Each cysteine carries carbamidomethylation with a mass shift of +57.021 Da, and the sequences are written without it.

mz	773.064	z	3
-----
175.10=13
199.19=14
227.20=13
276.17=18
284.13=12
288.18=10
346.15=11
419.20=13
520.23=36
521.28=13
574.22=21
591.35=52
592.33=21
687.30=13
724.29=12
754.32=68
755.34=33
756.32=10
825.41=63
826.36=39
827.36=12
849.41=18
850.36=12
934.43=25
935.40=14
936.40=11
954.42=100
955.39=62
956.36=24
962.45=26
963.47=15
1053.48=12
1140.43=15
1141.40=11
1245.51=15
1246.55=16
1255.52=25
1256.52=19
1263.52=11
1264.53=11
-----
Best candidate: FKPFTVEIVDSVEAYATMLR picked at isotope +1
Posterior probability: 0.45
Other possibilities: something unlisted (confidence 0.55)
Annotated peaks: 954.42 (y8); 754.32 (y6); 825.41 (y7); 955.39 (y8 iso1); 591.35 (y5); 826.36 (y7 iso1); 520.23 (y4 or b4); 755.34 (y6 iso1); 962.45 (b8); 1255.52 (y11); 592.33 (y5 iso1); 574.22 (y5-NH3); 1256.52 (y11 iso1); 276.17 (b2); 849.41 (b7); 1246.55 (b11-NH3); 963.47 (b8 iso1); 1140.43 (y10); 175.10 (y1); 419.20 (y3); 1053.48 (y9); 850.36 (b7 iso1); 1263.52 (b11); 1141.40 (y10 iso1); 1264.53 (b11 iso1); 288.18 (y2)

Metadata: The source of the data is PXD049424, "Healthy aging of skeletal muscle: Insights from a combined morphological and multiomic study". The sample was prepared from Homo sapiens. Conditions of this sample: material: skeletal muscle biopsy; clinical group: healthy (no neuromuscular disorder); extract: whole tissue protein lysate, tryptic digest. Proteins were subjected to digestion with trypsin. Instrument = Orbitrap Fusion Lumos; fragmentation = HCD. The fragment scans are low resolution (about ±0.5 m/z).